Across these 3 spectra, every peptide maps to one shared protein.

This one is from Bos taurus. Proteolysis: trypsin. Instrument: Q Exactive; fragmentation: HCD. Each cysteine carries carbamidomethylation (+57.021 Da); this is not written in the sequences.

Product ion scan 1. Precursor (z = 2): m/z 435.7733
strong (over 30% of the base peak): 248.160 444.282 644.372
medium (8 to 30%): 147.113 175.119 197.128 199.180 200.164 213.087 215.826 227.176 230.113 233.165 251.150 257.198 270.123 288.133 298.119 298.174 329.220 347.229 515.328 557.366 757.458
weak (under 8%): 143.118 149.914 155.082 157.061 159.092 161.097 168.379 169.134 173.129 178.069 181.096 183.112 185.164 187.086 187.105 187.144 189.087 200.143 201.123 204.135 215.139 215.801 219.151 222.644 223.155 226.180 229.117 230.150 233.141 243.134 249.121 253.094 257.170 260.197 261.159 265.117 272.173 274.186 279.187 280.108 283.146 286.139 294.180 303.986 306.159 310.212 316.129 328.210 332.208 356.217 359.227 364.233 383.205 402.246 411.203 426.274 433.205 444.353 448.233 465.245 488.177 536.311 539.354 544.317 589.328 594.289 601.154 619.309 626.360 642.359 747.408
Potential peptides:
1. ILEIQVR - 99%
Fragment matches: y1 (175.119) | a2 (199.180) | b2 (227.176) | y2 (274.186) | b3 (356.217) | y3 (402.246) | y4 (515.328) | y5-H2O (626.360) | y5 (644.372) | y6 (757.458)

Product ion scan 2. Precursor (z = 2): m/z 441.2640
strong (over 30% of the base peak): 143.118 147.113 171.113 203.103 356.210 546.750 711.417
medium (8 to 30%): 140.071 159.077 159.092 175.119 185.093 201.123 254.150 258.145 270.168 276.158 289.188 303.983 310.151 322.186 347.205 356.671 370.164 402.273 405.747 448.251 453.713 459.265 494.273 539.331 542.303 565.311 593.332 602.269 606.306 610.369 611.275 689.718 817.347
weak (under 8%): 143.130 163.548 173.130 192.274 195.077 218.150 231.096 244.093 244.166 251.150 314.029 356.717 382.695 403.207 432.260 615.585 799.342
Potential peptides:
1. AVTAHLAAK - 99%
Fragment matches: a2 (143.118) | y1 (147.113) | b2 (171.113) | y2-NH3 (201.123) | y2 (218.150) | a3 (244.166) | internal-HL (251.150) | b3-H2O (254.150) | y5²⁺ (270.168) | y3 (289.188) | internal-TAH (310.151) | internal-AHL (322.186) | y7-H2O²⁺ (347.205) | y7²⁺ (356.210) | y4 (402.273) | y8²⁺ (405.747) | p-H2O²⁺ (432.260) | y5 (539.331) | b6 (593.332) | y6 (610.369) | y7 (711.417)

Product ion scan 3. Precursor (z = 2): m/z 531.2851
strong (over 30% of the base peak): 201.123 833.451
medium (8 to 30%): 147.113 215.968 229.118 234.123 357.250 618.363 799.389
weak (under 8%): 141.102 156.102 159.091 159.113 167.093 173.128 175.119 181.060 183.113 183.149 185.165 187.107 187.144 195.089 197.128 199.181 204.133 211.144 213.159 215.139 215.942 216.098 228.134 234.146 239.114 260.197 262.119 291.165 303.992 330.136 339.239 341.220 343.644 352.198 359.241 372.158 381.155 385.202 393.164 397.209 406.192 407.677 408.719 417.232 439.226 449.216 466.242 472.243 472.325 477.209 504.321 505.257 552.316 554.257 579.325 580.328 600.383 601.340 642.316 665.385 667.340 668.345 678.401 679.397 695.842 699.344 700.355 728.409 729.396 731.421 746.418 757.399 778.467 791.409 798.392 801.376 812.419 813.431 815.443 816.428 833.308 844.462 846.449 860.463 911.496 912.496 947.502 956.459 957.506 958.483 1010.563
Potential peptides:
1. DISQNFPIK - 99%
Fragment matches: y1 (147.113) | internal-PI-CO (183.149) | a2 (201.123) | internal-PI (211.144) | internal-SQ (216.098) | b2 (229.118) | internal-NF-CO (234.123) | y2 (260.197) | internal-NF (262.119) | y3-H2O (339.239) | y3 (357.250) | y7-NH3²⁺ (408.719) | y7²⁺ (417.232) | internal-SQNF (477.209) | y4 (504.321) | y5-NH3 (601.340) | y5 (618.363) | y6-NH3 (729.396) | y6 (746.418) | y7-H2O (815.443) | y7-NH3 (816.428) | y7 (833.451)

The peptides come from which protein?
UDP-glucose ceramide glucosyltransferase-like 1 (UGGT2, A0AAA9RVW3).